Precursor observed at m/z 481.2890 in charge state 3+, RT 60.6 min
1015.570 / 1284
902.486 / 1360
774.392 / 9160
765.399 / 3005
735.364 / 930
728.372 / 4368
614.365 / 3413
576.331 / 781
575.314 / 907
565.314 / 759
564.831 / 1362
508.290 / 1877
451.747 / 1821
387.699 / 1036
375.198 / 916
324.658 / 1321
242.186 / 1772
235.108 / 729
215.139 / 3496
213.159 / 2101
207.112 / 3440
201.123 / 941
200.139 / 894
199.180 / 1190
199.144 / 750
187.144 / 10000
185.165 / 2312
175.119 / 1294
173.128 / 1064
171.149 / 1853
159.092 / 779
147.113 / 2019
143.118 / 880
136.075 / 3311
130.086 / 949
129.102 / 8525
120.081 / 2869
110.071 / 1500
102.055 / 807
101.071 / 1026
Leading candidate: TLVILKPC[+57.0215]TLQR (0.99)
Modifications: carbamidomethylation on C8 | Formula: C64H116N18O17S | Theoretical neutral mass: 1440.8487 Da | Matched intensity: 49% | Bond coverage: 6 of 11 | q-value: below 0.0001
Fragment ions:
| m/z | ion |
|---|---|
| 187.14 | a2 |
| 774.39 | y6 |
| 215.14 | b2 |
| 614.37 | y10^2 |
| 185.17 | int(LV-CO) |
| 213.16 | int(LV) |
| 508.29 | y8^2 |
| 451.75 | y7^2 |
| 242.19 | int(LK) |
| 564.83 | y9^2 |
| 902.49 | y7 |
| 175.12 | y1 |
| 1015.57 | y8 |
| 387.70 | y6^2 |
| 101.07 | Imm-Q |

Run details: The study asks how gut Bacteroides and Parabacteroides hosts adapt to persistent phage infection (crAss-like and other phages), allowing phage and host to coexist. Four phage-host pairs were serially co-cultured with phage, or without phage as controls, for 5 days in FAB medium, with 4 biological replicates each. Cell pellets and culture supernatants were collected at mid-log phase on day 5 for proteomics. Proteins were proteolysed with trypsin. For these measurements the instrument was Orbitrap Exploris 480 and fragmentation was done by HCD.